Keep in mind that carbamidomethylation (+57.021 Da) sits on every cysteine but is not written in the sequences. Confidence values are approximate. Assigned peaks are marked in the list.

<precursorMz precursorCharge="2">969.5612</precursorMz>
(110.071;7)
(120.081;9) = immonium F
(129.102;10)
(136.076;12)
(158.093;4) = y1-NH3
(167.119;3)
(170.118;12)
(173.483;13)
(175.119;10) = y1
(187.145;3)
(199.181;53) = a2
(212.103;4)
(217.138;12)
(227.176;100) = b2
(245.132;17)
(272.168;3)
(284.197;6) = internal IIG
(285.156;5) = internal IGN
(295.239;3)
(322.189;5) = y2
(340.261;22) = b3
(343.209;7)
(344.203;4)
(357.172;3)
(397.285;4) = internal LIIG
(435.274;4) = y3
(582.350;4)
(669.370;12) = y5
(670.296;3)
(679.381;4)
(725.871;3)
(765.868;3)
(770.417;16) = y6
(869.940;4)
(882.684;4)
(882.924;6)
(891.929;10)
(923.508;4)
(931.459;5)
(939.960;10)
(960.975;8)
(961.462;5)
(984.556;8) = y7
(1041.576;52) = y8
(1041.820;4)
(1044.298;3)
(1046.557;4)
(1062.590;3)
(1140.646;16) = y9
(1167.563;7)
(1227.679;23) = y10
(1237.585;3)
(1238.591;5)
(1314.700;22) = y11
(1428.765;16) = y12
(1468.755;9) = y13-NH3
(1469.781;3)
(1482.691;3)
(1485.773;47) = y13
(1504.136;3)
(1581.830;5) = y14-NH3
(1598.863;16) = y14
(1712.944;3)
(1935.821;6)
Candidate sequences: {"LLIIGNSSVGK(hib)TSFLFR": "35%", "ILIIGNSSVGK(hib)TSFLFR": "35%", "LLLIGNSSVGK(hib)TSFLFR": "15%"}
The sequence fits with Ile and with Leu.
Measured neutral mass: 1937.108 Da

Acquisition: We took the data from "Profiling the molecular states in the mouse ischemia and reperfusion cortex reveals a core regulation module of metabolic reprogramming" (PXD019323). This sample is of Mus musculus origin. Protein digestion was performed with trypsin. Tandem mass spectra were obtained on Q Exactive Plus by means of HCD fragmentation.